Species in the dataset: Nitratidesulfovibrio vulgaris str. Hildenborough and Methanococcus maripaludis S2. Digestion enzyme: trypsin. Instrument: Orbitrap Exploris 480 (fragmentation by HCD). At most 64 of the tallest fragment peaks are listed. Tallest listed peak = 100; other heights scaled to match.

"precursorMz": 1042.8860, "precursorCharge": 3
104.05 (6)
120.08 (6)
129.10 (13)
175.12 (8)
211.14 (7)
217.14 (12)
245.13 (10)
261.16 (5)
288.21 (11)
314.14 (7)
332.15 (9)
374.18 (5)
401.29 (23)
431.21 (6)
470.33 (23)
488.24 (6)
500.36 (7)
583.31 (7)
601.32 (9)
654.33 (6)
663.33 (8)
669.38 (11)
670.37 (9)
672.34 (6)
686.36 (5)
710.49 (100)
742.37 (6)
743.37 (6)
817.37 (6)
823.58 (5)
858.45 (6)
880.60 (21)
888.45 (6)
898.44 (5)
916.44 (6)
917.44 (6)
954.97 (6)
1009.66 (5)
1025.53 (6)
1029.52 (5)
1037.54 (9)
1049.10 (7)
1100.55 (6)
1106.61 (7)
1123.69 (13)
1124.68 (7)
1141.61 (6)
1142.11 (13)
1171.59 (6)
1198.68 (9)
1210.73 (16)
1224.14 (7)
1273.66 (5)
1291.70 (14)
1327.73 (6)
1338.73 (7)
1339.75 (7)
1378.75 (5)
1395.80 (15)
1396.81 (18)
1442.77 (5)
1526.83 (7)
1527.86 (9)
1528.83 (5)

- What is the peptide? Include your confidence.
  TTEVGIADELAATASAVMGQSNEGIPLVIIR
Probability: 99%

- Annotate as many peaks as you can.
  175.12 [y1], 288.21 [y2], 401.29 [y3], 500.36 [y4], 710.49 [y6], 823.58 [y7], 880.60 [y8], 1009.66 [y9], 1123.69 [y10], 1210.73 [y11], 1395.80 [y13], 1526.83 [y14], 332.15 [b3], 431.21 [b4], 488.24 [b5], 601.32 [b6], 916.44 [b9], 1029.52 [b10], 1100.55 [b11], 1171.59 [b12], 1378.75 [y13-NH3], 314.14 [b3-H2O], 583.31 [b6-H2O], 211.14 [internal IP], 104.05 [immonium M], 917.44 [b9 isotope], 1396.81 [y13 isotope]